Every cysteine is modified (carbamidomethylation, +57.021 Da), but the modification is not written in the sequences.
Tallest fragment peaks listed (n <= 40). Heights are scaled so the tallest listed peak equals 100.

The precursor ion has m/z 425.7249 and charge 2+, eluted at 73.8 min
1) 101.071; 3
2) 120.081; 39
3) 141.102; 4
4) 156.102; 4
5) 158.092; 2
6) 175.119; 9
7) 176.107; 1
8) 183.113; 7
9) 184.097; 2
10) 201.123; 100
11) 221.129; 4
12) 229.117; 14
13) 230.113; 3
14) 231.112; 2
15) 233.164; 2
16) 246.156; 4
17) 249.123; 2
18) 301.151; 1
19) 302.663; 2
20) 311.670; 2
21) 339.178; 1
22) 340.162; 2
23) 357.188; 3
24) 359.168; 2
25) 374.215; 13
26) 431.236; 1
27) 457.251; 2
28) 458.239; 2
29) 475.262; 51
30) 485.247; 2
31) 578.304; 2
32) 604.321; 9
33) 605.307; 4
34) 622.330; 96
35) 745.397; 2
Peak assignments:
* 175.119 = y1
* 246.156 = y2
* 374.215 = y3
* 475.262 = y4
* 622.330 = y5
* 311.670 = y5 2+
* 229.117 = b2
* 158.092 = y1-NH3
* 357.188 = y3-NH3
* 457.251 = y4-H2O
* 458.239 = y4-NH3
* 604.321 = y5-H2O
* 605.307 = y5-NH3
* 302.663 = y5-H2O 2+
* 201.123 = a2
* 221.129 = internal FT-CO
* 230.113 = internal TQ
* 231.112 = internal FT-H2O
* 249.123 = internal FT
* 301.151 = internal TQA
* 101.071 = immonium Q
* 120.081 = immonium F
Sequences that fit:
* DLFTQAR | very strong
Modifications: none
Formula: C37H59N11O12
Error: +0.9 ppm
Intensity explained: 92%
Bonds covered: 5 of 6
From protein: Mitochondrial inner membrane m-AAA protease component YTA10 (AFG3, P39925)
Organism: Saccharomyces cerevisiae
Neutral mass: 849.435 Da

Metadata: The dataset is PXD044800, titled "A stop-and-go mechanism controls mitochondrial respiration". The sample was sourced from Saccharomyces cerevisiae. The study asks how assembly of respiratory complex IV and ATP synthase (complex V) is coordinated in yeast mitochondria, identifying the protein Mra1 as a brake on complex IV assembly. Mitochondria from wild-type and knockout yeast were analysed by complexome profiling (blue-native gel slices) and by differential label-free proteomics of triplicate mitochondrial preparations. Sample conditions: material: mitochondria. The protease here was trypsin. The data come from Orbitrap Exploris 480.